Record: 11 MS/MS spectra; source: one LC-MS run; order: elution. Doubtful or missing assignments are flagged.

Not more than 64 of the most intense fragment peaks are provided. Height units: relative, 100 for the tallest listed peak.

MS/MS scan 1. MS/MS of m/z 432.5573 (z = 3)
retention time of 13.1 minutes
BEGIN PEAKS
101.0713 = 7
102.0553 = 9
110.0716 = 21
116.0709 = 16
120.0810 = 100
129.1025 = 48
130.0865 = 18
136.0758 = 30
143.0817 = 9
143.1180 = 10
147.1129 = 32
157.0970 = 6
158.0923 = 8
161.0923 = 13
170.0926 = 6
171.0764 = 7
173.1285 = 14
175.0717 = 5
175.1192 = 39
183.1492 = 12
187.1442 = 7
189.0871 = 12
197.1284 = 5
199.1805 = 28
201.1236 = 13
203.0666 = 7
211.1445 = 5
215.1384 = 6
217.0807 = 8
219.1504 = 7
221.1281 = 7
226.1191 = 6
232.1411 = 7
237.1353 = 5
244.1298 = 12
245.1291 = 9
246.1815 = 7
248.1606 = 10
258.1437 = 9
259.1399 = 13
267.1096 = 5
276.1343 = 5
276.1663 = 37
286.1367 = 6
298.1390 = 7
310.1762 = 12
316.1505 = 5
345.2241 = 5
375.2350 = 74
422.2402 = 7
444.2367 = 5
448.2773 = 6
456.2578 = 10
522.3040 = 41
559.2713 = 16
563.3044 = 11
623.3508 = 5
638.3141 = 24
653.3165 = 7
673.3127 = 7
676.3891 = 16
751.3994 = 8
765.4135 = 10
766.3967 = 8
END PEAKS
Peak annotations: [(120.0810, "immonium F"), (375.2350, "y3"), (522.3040, "y4"), (175.1192, "y1"), (276.1663, "y2"), (559.2713, "b5"), (259.1399, "y2-NH3"), (244.1298, "b2"), (158.0923, "y1-NH3"), (673.3127, "b6"), (298.1390, "int. DSL-H2O"), (226.1191, "b2-H2O"), (623.3508, "y5"), (316.1505, "int. DSL")]
Peptide call: KDSLDNTFVTR (99%)

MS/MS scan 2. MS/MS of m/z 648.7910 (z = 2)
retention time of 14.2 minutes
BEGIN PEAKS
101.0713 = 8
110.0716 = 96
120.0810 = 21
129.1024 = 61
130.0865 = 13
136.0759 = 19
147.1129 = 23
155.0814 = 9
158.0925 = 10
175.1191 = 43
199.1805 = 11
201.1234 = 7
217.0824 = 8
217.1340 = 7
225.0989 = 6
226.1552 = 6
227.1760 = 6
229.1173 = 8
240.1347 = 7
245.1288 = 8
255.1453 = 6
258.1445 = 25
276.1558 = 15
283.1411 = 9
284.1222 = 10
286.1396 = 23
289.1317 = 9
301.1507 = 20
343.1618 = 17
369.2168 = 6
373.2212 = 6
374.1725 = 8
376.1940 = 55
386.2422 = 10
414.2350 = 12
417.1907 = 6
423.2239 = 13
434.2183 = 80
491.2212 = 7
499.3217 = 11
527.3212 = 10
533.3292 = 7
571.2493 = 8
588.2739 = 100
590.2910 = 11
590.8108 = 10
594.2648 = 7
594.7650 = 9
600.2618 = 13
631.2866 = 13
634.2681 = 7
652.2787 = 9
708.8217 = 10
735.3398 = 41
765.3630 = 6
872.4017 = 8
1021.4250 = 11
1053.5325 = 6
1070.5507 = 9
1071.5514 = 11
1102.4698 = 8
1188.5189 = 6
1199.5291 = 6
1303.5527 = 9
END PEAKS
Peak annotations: [(129.1024, "y1-H2O"), (258.1445, "y2-H2O"), (147.1129, "y1"), (120.0810, "immonium F"), (136.0759, "immonium Y"), (276.1558, "y2"), (600.2618, "y11^2"), (130.0865, "y1-NH3"), (1021.4250, "b10"), (1102.4698, "y10"), (634.2681, "y6"), (1199.5291, "y11")]
Peptide call: PPGFYTGADDEK (85%); or something unlisted (15%)

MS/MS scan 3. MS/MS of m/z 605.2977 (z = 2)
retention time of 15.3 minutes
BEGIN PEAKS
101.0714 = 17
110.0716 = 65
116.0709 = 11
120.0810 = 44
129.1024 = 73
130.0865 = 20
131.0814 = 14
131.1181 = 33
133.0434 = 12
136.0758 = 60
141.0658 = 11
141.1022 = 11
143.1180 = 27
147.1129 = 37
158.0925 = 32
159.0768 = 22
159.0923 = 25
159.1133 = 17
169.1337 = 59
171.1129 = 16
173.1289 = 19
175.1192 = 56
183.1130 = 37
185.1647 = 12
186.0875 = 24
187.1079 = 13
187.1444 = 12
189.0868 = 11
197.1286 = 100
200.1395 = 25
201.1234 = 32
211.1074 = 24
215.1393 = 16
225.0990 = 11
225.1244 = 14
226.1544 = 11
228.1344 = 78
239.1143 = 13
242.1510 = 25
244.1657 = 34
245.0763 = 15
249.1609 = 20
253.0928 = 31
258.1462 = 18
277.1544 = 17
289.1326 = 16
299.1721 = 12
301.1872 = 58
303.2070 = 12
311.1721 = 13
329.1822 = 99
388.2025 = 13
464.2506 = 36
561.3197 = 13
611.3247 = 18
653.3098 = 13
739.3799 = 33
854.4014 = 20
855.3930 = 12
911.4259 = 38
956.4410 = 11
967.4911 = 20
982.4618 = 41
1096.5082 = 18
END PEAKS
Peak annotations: [(228.1344, "b2"), (129.1024, "y1-H2O"), (136.0758, "immonium Y"), (301.1872, "y3"), (120.0810, "immonium F"), (982.4618, "y10"), (911.4259, "y9"), (147.1129, "y1"), (464.2506, "y4"), (244.1657, "y2"), (739.3799, "y7"), (200.1395, "a2"), (211.1074, "b2-NH3"), (854.4014, "y8"), (130.0865, "y1-NH3"), (611.3247, "y5"), (1096.5082, "y11"), (299.1721, "b3"), (226.1544, "y2-H2O")]
Peptide call: INAGDGAFYGPK (99%)

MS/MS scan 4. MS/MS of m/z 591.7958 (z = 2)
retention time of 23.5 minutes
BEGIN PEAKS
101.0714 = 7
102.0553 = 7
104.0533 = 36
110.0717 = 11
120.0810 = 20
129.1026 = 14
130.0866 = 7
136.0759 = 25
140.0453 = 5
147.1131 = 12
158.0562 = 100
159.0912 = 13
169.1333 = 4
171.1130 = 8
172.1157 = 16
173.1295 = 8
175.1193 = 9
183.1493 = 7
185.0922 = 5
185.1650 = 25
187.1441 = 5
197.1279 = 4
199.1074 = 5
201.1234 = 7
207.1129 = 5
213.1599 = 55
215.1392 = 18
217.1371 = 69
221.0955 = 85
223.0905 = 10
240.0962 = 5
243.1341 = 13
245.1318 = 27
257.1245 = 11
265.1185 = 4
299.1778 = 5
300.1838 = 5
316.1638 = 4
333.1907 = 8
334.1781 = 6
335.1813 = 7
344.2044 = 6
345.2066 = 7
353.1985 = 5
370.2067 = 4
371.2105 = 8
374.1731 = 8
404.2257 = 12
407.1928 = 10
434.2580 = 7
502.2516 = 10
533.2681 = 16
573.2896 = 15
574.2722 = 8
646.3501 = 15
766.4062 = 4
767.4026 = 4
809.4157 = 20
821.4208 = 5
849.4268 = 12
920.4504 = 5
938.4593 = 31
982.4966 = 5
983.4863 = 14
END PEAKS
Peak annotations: [(217.1371, "a2"), (104.0533, "immonium M"), (938.4593, "y8"), (245.1318, "b2"), (136.0759, "immonium Y"), (809.4157, "y7"), (533.2681, "y5"), (646.3501, "y6"), (404.2257, "y4"), (175.1193, "y1"), (333.1907, "y3"), (374.1731, "b3"), (102.0553, "immonium E"), (920.4504, "y8-H2O"), (316.1638, "y3-NH3")]
Peptide call: MIEYLEATGR (99%)

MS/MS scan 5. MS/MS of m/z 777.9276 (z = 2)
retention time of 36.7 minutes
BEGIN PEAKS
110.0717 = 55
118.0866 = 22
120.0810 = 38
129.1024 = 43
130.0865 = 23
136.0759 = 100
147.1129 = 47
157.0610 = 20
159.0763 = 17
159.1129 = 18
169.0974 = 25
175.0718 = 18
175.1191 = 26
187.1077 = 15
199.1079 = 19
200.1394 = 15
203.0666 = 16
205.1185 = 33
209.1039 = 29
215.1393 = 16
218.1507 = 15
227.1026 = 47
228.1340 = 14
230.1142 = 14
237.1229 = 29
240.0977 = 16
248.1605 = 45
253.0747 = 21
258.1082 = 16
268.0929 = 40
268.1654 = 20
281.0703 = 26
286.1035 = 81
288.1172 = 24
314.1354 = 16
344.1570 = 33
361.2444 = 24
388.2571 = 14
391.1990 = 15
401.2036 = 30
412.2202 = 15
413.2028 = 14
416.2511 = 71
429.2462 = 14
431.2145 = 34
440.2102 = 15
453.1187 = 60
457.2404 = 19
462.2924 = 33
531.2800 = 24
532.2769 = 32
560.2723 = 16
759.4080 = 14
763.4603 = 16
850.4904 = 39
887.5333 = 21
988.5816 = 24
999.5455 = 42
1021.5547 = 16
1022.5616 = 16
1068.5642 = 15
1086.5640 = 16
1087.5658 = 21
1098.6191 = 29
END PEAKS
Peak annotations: [(416.2511, "y4"), (147.1129, "y1"), (129.1024, "y1-H2O"), (999.5455, "y10"), (344.1570, "b4"), (1098.6191, "y11"), (531.2800, "y5"), (130.0865, "y1-NH3"), (457.2404, "b5"), (159.0763, "b2"), (200.1394, "y2-H2O"), (440.2102, "b5-NH3"), (218.1507, "y2"), (429.2462, "a5"), (230.1142, "b3")]
Peptide call: TGANIVGNALIDPTAK (99%)

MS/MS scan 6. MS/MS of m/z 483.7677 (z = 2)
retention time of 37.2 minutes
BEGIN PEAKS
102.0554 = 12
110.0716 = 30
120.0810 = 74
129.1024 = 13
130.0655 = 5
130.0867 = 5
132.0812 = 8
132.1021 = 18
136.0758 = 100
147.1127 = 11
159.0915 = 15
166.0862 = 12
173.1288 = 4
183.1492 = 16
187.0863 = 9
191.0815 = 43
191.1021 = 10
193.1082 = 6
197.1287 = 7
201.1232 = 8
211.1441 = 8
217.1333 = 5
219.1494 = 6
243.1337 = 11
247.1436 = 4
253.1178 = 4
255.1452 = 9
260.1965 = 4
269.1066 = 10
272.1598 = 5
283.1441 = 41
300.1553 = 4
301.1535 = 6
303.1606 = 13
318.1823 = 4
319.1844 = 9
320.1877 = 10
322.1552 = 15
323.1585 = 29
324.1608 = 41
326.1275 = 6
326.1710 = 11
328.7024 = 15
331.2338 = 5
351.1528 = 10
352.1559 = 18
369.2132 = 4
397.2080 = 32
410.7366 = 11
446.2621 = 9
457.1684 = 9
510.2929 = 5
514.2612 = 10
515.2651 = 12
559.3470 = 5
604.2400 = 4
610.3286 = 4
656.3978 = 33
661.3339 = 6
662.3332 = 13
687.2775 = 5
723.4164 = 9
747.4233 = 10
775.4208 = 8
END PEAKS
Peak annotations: [(136.0758, "immonium Y"), (120.0810, "immonium F"), (283.1441, "a2"), (656.3978, "y6"), (397.2080, "int. PIDA"), (328.7024, "y6^2"), (129.1024, "y1-H2O"), (147.1127, "y1"), (326.1710, "int. PID"), (320.1877, "y6-NH3^2"), (446.2621, "y4"), (130.0867, "y1-NH3"), (510.2929, "int. PIDAI"), (331.2338, "y3"), (559.3470, "y5"), (300.1553, "int. IDA"), (260.1965, "y2")]
Peptide call: YFPIDAIK (95%)

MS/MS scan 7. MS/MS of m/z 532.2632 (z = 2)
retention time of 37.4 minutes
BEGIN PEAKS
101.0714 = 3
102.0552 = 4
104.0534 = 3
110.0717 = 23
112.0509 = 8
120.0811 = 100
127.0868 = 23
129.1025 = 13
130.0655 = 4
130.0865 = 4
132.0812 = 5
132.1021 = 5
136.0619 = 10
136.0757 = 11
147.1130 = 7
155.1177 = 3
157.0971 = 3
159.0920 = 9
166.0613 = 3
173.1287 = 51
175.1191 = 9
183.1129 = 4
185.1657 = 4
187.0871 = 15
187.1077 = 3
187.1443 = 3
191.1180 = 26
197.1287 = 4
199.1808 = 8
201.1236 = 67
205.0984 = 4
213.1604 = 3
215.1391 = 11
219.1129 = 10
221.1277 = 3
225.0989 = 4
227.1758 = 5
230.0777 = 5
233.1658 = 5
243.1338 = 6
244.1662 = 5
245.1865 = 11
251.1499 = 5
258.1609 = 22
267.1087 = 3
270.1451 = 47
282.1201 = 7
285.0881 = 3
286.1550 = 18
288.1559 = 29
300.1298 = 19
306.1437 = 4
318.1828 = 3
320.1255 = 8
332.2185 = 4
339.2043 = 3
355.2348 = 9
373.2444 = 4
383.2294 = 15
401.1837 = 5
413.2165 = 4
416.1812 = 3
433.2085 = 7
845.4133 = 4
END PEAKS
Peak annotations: [(120.0811, "immonium F"), (191.1180, "a2"), (110.0717, "immonium H"), (300.1298, "y3"), (219.1129, "b2"), (320.1255, "int. DGF"), (433.2085, "int. DGFL"), (282.1201, "y3-H2O"), (306.1437, "a3"), (413.2165, "y4"), (845.4133, "y8"), (318.1828, "int. GFL")]
Peptide call: FADGFLIHSG (35%); or something unlisted (65%)

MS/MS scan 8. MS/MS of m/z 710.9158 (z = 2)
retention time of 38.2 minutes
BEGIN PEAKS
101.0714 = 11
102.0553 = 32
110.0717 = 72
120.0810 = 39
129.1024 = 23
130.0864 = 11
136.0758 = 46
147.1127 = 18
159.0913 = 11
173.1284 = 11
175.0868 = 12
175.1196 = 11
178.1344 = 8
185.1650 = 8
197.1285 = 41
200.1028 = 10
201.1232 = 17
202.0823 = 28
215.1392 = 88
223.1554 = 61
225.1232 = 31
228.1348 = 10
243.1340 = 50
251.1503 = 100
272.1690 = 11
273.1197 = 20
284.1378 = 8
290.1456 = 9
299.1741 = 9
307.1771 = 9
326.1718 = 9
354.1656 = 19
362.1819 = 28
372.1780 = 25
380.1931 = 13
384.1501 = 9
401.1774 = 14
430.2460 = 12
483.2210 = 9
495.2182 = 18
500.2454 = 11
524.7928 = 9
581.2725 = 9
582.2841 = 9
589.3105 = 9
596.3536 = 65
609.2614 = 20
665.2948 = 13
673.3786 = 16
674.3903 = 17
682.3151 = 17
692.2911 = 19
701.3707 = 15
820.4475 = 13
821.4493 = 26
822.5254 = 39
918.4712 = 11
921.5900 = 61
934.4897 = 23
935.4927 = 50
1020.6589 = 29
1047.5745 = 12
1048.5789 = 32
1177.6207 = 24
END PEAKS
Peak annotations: [(596.3536, "y6"), (921.5900, "y9"), (822.5254, "y8"), (1020.6589, "y10"), (202.0823, "b2"), (273.1197, "b3"), (401.1774, "b4"), (272.1690, "y2"), (101.0714, "immonium Q"), (500.2454, "b5"), (175.1196, "y1"), (228.1348, "int. AGV"), (483.2210, "b5-NH3"), (582.2841, "b6-NH3"), (384.1501, "b4-NH3"), (299.1741, "int. AQV")]
Peptide call: SNAQVVLIPAGVPR (99%)

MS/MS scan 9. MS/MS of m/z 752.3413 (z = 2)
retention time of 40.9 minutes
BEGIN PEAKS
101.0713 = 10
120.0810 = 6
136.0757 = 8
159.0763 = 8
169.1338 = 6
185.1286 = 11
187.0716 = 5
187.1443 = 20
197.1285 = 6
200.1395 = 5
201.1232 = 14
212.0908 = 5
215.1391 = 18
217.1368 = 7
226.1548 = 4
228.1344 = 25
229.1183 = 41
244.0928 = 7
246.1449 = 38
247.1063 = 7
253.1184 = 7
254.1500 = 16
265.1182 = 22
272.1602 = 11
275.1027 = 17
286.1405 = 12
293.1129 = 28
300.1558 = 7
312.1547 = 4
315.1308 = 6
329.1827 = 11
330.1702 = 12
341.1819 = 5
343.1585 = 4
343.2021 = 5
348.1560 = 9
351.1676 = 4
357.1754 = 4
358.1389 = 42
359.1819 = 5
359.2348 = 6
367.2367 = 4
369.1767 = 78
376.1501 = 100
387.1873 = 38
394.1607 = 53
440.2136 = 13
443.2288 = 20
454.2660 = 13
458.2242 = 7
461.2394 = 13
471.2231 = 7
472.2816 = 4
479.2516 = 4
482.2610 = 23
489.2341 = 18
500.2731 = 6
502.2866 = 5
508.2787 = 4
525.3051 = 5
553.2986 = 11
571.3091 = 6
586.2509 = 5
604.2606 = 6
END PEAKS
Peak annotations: no ion series assigned
Peptide call: not identified

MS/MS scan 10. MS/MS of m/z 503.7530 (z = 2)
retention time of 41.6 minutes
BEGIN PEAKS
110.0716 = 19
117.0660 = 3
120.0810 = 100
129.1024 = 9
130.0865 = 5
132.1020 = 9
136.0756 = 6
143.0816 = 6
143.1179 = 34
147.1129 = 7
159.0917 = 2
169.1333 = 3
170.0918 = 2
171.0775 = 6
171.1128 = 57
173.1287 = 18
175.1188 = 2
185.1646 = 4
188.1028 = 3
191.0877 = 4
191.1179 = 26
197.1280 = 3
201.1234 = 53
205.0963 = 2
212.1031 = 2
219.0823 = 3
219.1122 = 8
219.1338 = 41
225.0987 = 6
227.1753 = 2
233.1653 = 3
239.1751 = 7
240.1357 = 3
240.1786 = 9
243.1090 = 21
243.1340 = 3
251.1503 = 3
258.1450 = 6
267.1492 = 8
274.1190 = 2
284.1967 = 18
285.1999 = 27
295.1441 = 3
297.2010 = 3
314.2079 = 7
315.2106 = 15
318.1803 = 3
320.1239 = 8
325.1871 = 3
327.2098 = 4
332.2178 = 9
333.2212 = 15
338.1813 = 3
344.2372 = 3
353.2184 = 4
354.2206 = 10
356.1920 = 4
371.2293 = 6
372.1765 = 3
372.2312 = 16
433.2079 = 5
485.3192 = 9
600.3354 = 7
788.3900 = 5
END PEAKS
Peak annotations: [(120.0810, "immonium F"), (191.1179, "a2"), (243.1090, "y2"), (110.0716, "immonium H"), (320.1239, "int. DGF"), (219.1122, "b2"), (225.0987, "y2-H2O"), (433.2079, "int. DGFL"), (788.3900, "y7"), (356.1920, "y3"), (318.1803, "int. GFL"), (338.1813, "y3-H2O")]
Peptide call: FADGFLIHS (25%); or something unlisted (75%)

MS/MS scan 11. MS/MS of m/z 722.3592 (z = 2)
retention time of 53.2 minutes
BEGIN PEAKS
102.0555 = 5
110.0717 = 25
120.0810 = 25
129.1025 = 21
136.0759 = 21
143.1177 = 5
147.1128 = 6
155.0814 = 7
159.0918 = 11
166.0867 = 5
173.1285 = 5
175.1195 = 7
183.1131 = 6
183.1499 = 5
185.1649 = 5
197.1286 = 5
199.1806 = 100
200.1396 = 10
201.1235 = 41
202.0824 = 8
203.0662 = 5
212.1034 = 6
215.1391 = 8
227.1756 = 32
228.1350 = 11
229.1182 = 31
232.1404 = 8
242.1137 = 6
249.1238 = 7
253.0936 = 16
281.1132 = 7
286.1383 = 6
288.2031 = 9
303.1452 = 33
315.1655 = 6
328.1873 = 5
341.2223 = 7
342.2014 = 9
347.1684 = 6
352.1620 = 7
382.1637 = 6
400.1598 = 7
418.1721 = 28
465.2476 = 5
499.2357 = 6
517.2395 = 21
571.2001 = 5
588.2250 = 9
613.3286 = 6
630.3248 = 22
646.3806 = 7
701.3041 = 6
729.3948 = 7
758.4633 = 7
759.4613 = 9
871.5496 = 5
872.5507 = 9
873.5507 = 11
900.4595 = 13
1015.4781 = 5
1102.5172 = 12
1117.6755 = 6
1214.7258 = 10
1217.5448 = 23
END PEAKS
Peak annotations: [(199.1806, "a2"), (201.1235, "int. LD-CO"), (303.1452, "y2"), (227.1756, "b2"), (229.1182, "int. LD"), (418.1721, "y3"), (110.0717, "immonium H"), (120.0810, "immonium F"), (1217.5448, "y11"), (630.3248, "y5"), (517.2395, "y4"), (253.0936, "int. DH"), (900.4595, "y8"), (1102.5172, "y10"), (342.2014, "b3"), (352.1620, "int. VDH"), (400.1598, "y3-H2O"), (729.3948, "y6"), (499.2357, "y4-H2O"), (1015.4781, "y9"), (203.0662, "int. DS"), (465.2476, "int. LVDH"), (328.1873, "int. LVD"), (166.0867, "y1")]
Peptide call: ILDSDGNVLVDHF (99%)

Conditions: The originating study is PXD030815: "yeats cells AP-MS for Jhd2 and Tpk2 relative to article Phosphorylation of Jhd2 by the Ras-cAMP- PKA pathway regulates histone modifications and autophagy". Sample organism: Saccharomyces cerevisiae. Yeast grown in YPD to OD600 1.0; bead-beater lysis; anti-FLAG or IgG bead pull-down of tagged bait; on-bead reduction, alkylation, trypsin digestion; C18 desalting; nanoLC (PepMap C18, 70 min gradient) on Q Exactive HF, DDA; Proteome Discoverer search with phosphosites. The sample: material: affinity-purified protein complexes from cell lysate; medium: YPD rich medium; time: grown to OD600 1.0; extract: anti-FLAG or IgG bead affinity purification, on-bead trypsin digest. The protease here was trypsin. Fragment spectra were generated by HCD and measured on Q Exactive HF.